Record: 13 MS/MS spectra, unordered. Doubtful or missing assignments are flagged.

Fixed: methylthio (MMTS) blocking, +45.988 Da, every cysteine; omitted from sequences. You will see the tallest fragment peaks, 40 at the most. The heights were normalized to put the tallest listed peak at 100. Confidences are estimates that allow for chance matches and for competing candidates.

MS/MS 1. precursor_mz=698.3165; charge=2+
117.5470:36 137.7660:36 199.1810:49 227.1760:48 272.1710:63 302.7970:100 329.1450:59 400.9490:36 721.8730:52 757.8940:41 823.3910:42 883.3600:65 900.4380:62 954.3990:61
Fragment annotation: 883.3600 y9 | 954.3990 y10 +A | 329.1450 b3 +DVN
What it could be:
  DVNLASCAADGSVK [60%]
  other [40%]
Neutral mass: 1394.618 Da

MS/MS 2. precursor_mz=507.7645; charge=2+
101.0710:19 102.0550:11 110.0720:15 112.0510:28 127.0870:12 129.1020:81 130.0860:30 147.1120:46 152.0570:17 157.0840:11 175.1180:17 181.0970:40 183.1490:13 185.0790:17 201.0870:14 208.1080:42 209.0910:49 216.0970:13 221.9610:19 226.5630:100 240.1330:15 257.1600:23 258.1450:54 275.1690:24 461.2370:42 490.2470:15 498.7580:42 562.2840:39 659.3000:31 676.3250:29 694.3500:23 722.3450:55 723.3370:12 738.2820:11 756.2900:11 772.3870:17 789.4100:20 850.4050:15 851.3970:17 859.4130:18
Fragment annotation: 147.1120 y1 +K | 275.1690 y2 +Q | 461.2370 y4 +GE | 562.2840 y5 +T | 676.3250 y6 +N | 789.4100 y7 +L | 129.1020 y1-H2O | 130.0860 y1-NH3 | 257.1600 y2-H2O | 258.1450 y2-NH3 | 659.3000 y6-NH3 | 772.3870 y7-NH3 | 208.1080 b2-H2O | 209.0910 b2-NH3 | 722.3450 b7-H2O | 723.3370 b7-NH3 | 850.4050 b8-H2O | 851.3970 b8-NH3 | 101.0710 a1 | 498.7580 prec-H2O++ | 216.0970 internal NT | 102.0550 Imm-E
What it could be:
  QPLNTGEQK [99%]
Modifications: none
Elemental formula: C42H71N13O16
Matched intensity: 64%
Cleavages seen: 6 of 8
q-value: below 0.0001
Neutral mass: 1013.514 Da
Order taken from the database: Q1-P2, G6-E7

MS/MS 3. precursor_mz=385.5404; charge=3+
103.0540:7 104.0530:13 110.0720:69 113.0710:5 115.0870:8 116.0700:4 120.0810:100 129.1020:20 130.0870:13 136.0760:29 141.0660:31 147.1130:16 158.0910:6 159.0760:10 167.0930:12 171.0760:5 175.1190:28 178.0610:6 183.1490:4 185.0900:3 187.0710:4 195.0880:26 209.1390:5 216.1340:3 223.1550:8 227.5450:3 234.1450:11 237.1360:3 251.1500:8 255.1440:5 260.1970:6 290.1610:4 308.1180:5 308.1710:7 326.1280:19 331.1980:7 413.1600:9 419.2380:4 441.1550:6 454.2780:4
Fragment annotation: 175.1190 y1 +R | 237.1360 b2 +HV | 308.1710 b3 +A | 158.0910 y1-NH3 | 290.1610 b3-H2O | 209.1390 a2 | 141.0660 internal GT-H2O | 159.0760 internal GT | 110.0720 Imm-H | 120.0810 Imm-F
What it could be:
  HVAAGTAFPQR [75%]
  other [25%]
Neutral mass: 1153.599 Da

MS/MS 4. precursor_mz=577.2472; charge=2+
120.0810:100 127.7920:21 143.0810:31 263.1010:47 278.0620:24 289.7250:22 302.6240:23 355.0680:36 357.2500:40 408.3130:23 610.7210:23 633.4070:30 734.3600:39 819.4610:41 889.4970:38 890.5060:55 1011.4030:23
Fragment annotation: 357.2500 y3 +PIK | 734.3600 y6 +CVE | 1011.4030 y8 +CQ | 143.0810 b2 +AA
What it could be:
  AACQCVEPIK [90%]
Modifications: only the fixed ones
Elemental formula: C46H80N12O14S4
Matched intensity: 22%
Cleavages seen: 3 of 9
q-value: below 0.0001
Neutral mass: 1152.480 Da
Order taken from the database: C3-Q4, C5-E7, P8-K10

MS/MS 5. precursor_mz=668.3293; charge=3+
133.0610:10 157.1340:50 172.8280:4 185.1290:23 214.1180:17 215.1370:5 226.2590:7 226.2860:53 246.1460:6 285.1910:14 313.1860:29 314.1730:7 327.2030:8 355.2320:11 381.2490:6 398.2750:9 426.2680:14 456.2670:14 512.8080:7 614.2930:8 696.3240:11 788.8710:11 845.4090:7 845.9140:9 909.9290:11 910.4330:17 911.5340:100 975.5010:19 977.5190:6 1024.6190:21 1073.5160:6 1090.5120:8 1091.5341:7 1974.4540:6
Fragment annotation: 975.5010 y9 | 1090.5120 y10 +D | 614.2930 y11++ +H | 788.8710 y13++ +WY | 845.4090 y14++ +L | 909.9290 y15++ +E | 185.1290 b2 +AI | 314.1730 b3 +E | 1073.5160 y10-NH3 | 157.1340 a2 | 845.9140 y14++ 13C | 910.4330 y15++ 13C
What it could be:
  AIELWYHDPACTTPVLK [90%]
Modifications: only the fixed ones
Elemental formula: C92H139N21O25S2
Matched intensity: 32%
Cleavages seen: 6 of 16
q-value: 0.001
Neutral mass: 2001.966 Da
Order taken from the database: A1-I2, W5-Y6, P9-K17

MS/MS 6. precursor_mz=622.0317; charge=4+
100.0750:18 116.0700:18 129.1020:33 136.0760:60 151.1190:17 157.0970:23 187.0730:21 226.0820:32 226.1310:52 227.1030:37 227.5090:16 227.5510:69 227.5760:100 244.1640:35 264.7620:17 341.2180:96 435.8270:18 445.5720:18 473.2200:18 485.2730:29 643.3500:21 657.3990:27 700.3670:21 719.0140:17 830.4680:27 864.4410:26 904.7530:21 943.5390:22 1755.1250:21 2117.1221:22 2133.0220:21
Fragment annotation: 244.1640 y2 +PK | 341.2180 y3 +P | 485.2730 y5 +GS | 643.3500 y7 +SA | 700.3670 y8 +G | 157.0970 b2 +VG | 129.1020 a2 | 136.0760 Imm-Y
What it could be:
  VGEVCHITCKPEYAYGSAGSPPK [90%]
Modifications: only the fixed ones
Elemental formula: C107H165N27O33S4
Matched intensity: 33%
Cleavages seen: 6 of 22
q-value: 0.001
Neutral mass: 2484.098 Da
Order taken from the database: V1-G2, E3-Y15, S17-A18, G19-S20, P22-K23

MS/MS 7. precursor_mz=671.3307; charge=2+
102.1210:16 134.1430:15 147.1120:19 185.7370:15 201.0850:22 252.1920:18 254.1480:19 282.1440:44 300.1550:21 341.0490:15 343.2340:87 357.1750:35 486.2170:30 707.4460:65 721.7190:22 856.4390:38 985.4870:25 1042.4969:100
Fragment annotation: 147.1120 y1 +K | 343.2340 y3 +PV | 707.4460 y7 | 856.4390 y8 +C | 985.4870 y9 +E | 1042.4969 y10 +G | 201.0850 b2 +(+42.01)-AS | 300.1550 b3 +V | 357.1750 b4 +G | 486.2170 b5 +E | 282.1440 b3-H2O
What it could be:
  (+42.01)-ASVGECPAPVPVK [99%]
Modifications: acetylation on the N-terminus
Elemental formula: C58H96N14O18S2
Matched intensity: 80%
Cleavages seen: 7 of 12
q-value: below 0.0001
Neutral mass: 1340.647 Da
Order taken from the database: A1-S2, P7-V10, P11-V12

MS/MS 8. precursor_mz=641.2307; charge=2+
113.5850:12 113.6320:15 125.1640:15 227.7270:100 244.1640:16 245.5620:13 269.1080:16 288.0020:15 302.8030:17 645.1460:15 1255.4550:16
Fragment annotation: 244.1640 y2 +PK | 269.1080 b2 +MH
What it could be:
  MHCCDEVQPK [60%]
  other [40%]
Neutral mass: 1280.447 Da

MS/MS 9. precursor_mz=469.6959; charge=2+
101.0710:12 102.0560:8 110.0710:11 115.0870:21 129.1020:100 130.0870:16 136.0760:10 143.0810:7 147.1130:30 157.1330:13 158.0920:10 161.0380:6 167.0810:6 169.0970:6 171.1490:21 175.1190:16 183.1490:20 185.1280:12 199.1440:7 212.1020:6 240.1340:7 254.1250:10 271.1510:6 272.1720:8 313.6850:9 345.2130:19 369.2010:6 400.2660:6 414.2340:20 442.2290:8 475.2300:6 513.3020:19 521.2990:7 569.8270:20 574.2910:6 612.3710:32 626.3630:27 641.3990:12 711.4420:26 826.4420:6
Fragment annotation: 175.1190 y1 +R | 475.2300 y4 +ENG | 574.2910 y5 +V | 158.0920 y1-NH3 | 101.0710 Imm-Q | 102.0560 Imm-E
What it could be:
  SCQVENGR [90%]
Modifications: only the fixed ones
Elemental formula: C34H59N13O14S2
Matched intensity: 10%
Cleavages seen: 3 of 7
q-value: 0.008
Neutral mass: 937.377 Da
Order taken from the database: S1-Q3, E5-G7

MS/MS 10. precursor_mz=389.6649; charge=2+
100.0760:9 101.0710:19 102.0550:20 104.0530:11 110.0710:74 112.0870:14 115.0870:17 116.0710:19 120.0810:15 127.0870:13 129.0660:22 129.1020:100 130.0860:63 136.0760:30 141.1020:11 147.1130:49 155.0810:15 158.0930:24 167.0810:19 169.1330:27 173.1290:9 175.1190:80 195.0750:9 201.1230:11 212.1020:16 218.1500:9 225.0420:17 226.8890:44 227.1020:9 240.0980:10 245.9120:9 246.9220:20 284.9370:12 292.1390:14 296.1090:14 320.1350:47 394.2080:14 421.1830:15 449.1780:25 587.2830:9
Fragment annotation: 147.1130 y1 +K | 296.1090 y2 +C | 129.1020 y1-H2O | 130.0860 y1-NH3 | 169.1330 a2
What it could be:
  VPNGDCK [85%]
  other [15%]
Modifications: only the fixed ones
Elemental formula: C30H51N9O11S2
Matched intensity: 26%
Cleavages seen: 2 of 6
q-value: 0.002
Neutral mass: 777.315 Da
Order taken from the database: V1-D5

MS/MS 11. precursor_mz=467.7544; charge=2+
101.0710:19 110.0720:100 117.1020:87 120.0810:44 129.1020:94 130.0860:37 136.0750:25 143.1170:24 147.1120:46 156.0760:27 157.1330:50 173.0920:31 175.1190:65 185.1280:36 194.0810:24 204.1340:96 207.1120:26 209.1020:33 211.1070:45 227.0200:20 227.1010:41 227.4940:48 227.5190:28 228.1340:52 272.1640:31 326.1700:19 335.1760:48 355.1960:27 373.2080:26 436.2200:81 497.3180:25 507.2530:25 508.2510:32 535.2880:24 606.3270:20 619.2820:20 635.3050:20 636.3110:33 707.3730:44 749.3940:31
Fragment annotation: 147.1120 y1 +K | 204.1340 y2 +G | 335.1760 y3 +M | 436.2200 y4 +T | 535.2880 y5 +V | 606.3270 y6 +A | 707.3730 y7 +T | 228.1340 b2 +VQ | 129.1020 y1-H2O | 130.0860 y1-NH3 | 211.1070 b2-NH3 | 373.2080 internal TAVT | 101.0710 Imm-Q
What it could be:
  VQTAVTMGK [99%]
Modifications: none
Elemental formula: C39H71N11O13S
Matched intensity: 39%
Cleavages seen: 7 of 8
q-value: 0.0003
Neutral mass: 933.494 Da
Order taken from the database: V1-Q2

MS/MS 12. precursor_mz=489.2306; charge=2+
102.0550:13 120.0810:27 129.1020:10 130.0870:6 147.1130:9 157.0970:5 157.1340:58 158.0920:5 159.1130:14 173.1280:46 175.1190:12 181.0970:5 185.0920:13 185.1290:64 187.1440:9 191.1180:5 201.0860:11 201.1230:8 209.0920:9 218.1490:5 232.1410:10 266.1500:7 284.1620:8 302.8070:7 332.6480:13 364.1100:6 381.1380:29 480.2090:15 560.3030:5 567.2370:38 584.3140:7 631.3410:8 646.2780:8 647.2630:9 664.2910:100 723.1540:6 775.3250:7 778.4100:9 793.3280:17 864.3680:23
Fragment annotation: 175.1190 y1 +R | 232.1410 y2 +G | 381.1380 y3 +C | 480.2090 y4 +V | 567.2370 y5 +S | 664.2910 y6 +P | 332.6480 y6++ | 793.3280 y7 +E | 864.3680 y8 +A | 185.1290 b2 +IA | 158.0920 y1-NH3 | 364.1100 y3-NH3 | 646.2780 y6-H2O | 647.2630 y6-NH3 | 775.3250 y7-H2O | 157.1340 a2 | 157.0970 internal PS-CO | 185.0920 internal PS | 201.0860 internal AE | 266.1500 internal PSV-H2O | 284.1620 internal PSV | 102.0550 Imm-E
What it could be:
  IAEPSVCGR [99%]
Modifications: only the fixed ones
Elemental formula: C39H68N12O13S2
Matched intensity: 71%
Cleavages seen: 8 of 8
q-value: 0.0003
Neutral mass: 976.447 Da
Order taken from the database: none

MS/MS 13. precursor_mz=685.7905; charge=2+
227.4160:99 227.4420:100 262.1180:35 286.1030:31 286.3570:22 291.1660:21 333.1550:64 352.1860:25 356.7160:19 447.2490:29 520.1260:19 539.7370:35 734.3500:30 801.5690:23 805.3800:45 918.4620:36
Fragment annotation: 291.1660 y3 +SGK | 734.3500 y6 +EQW | 805.3800 y7 +A | 918.4620 y8 +L | 286.1030 b3-H2O
What it could be:
  DTSCLAEQWSGK [90%]
Modifications: only the fixed ones
Elemental formula: C56H87N15O21S2
Matched intensity: 26%
Cleavages seen: 4 of 11
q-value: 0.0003
Neutral mass: 1369.566 Da
Order taken from the database: D1-C4, E7-W9, S10-K12

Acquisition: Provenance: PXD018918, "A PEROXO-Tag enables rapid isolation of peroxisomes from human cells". Sample species: Homo sapiens. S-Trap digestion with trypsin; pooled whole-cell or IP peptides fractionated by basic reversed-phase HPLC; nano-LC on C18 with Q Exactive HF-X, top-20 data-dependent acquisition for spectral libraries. Recorded for this sample: strain: HEK293T; material: whole-cell lysate; extract: none (whole-cell digest); pool: Control-PEROXO and HA-PEROXO cells combined, high pH fractionated. Proteins were proteolysed with trypsin. Tandem mass spectra were obtained on Q Exactive HF-X.